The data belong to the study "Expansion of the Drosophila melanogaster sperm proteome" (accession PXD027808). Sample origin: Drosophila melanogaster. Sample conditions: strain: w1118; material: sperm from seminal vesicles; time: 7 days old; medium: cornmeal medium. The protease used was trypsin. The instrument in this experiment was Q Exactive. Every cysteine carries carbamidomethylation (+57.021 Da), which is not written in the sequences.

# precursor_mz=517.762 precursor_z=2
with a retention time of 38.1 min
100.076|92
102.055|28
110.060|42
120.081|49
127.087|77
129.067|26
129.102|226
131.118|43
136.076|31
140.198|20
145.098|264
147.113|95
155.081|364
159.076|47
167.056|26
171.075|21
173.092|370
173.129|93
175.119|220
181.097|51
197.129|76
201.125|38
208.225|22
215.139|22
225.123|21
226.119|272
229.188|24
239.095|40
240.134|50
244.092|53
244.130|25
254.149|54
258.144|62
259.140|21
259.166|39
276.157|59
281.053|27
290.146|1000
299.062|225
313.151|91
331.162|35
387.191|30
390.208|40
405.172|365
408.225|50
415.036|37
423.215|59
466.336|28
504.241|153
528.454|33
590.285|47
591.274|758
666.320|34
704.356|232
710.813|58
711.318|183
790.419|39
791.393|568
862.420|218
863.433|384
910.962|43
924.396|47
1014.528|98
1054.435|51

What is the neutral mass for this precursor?
1033.509 Da, obtained as 2 × (m/z − 1.00728).

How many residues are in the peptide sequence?
Length: 10 residues.

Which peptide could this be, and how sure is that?
ATASLSVN(+0.98)DR
Probability: 99%

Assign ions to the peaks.
290.15 y2, 591.27 y5, 791.39 y7, 173.09 b2, 405.17 y3, 155.08 b2-H2O, 226.12 b3-H2O, 145.10 a2, 704.36 y6, 175.12 y1, 862.42 y8, 504.24 y4, 173.13 int SL-CO, 313.15 b4-H2O, 159.08 int AS, 201.13 int SL, 331.16 b4, 387.19 y7-H2O^2, 244.13 b3

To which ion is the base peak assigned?
Ion: y2. m/z: 290.146. Corresponds to the last 2 residues (DR), charge 1+.

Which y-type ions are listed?
y1, y2, y3, y4, y5, y6, y7 and y8.

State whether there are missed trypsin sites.
No missed sites.